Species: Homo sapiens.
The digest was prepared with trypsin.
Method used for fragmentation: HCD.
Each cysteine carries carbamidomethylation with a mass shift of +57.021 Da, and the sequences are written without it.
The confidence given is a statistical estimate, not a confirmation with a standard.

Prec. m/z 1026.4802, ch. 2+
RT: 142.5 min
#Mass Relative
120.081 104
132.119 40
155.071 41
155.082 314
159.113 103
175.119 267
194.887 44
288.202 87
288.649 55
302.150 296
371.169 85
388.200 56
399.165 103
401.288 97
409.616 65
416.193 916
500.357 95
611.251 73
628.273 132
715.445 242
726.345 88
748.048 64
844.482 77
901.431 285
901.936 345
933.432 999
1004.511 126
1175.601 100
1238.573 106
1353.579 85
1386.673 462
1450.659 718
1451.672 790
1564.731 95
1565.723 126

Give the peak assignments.
175.119 -> y1 +R; 288.202 -> y2 +I; 401.288 -> y3 +I; 500.357 -> y4 +V; 715.445 -> y6 +SQ; 844.482 -> y7 +E; 1004.511 -> y8 +C; 1238.573 -> y10 +SM[Oxidation]; 1450.659 -> y12 +PD; 1564.731 -> y13 +N; 933.432 -> y16++ +PGF; 1386.673 -> y12-CH4SO; 901.431 -> y16-CH4SO++; 159.113 -> a2; 155.082 -> PG internal; 302.150 -> PGF internal; 416.193 -> PGFN internal; 628.273 -> PGFNPD internal; 120.081 -> imm F; 901.936 -> y16-CH4SO++ isotope; 1451.672 -> y12 isotope; 1565.723 -> y13 isotope

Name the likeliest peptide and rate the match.
SVPGFNPDSM[Oxidation]CESQVIIR - 99%

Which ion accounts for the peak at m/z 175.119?
m/z 175.119 is identified as y1, representing the last residue (R), charge 1+.

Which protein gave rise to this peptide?
DNA-directed RNA polymerase I subunit RPA1 (POLR1A, O95602), residues 723 to 740.

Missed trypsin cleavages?
Zero.

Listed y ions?
y1, y2, y3, y4, y6, y7, y8, y10, y12, y13 and y16.